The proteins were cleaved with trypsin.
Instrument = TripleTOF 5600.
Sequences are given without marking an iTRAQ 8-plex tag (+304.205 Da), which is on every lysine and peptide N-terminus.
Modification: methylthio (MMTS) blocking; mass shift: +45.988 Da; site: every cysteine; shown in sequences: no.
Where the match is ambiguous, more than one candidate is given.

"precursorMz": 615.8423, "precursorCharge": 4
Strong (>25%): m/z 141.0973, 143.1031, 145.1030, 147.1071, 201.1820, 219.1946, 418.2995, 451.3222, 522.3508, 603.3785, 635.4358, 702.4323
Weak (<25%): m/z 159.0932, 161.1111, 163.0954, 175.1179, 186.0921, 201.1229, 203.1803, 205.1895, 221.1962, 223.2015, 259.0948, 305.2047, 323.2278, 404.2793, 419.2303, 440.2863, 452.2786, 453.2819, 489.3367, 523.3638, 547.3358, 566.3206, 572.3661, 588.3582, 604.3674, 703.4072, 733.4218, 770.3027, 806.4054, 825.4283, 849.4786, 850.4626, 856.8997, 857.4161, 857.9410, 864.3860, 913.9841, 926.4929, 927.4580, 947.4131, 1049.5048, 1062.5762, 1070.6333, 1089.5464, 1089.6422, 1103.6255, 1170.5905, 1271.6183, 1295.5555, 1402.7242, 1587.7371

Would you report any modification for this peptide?
Yes, this peptide carries oxidation on M5 and oxidation on M6.

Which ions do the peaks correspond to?
y1 at 451.32 | y2 at 522.35 | b3 at 603.38 | b1 at 418.30 | b4 at 702.43 | y3 at 635.44 | b2 at 489.34 | b5 at 849.48

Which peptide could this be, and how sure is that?
LANVM(ox)M(ox)GPYRQDLLAK (prob. 0.99)